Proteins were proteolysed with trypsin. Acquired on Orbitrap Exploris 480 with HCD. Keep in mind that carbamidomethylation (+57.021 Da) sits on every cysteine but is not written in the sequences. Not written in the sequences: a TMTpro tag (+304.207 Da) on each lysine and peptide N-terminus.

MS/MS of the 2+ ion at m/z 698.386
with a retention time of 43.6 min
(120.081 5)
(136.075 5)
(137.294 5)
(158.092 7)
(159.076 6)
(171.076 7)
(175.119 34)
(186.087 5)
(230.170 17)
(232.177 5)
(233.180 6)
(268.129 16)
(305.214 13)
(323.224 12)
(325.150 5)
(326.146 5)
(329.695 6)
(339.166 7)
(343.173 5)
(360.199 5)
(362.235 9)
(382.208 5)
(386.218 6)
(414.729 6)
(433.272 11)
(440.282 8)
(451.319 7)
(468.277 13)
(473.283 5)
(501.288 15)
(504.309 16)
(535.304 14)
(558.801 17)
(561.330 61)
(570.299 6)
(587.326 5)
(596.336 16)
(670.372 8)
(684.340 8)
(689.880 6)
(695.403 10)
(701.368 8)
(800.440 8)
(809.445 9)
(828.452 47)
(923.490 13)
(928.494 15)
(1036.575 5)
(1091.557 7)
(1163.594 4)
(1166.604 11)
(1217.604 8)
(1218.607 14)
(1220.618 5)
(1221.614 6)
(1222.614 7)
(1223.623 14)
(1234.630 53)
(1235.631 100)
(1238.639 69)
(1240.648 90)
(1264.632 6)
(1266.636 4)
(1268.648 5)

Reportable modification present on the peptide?
Nope.

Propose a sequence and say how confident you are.
YQVNNLGQR, probability 99%

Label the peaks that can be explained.
175.119 is y1; 360.199 is y3; 473.283 is y4; 587.326 is y5; 701.368 is y6; 800.440 is y7; 928.494 is y8; 468.277 is b1; 596.336 is b2; 695.403 is b3; 809.445 is b4; 923.490 is b5; 1036.575 is b6; 158.092 is y1-NH3; 343.173 is y3-NH3; 570.299 is y5-NH3; 684.340 is y6-NH3; 440.282 is a1; 689.880 is p-NH3 2+; 136.075 is imm(Y); 305.214 is whole tag

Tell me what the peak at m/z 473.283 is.
Identity of m/z 473.283: y4 - the last 4 residues (LGQR), charge 1+.

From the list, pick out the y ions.
y1, y3, y4, y5, y6, y7 and y8.

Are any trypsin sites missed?
None present.

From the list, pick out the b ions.
b1, b2, b3, b4, b5 and b6.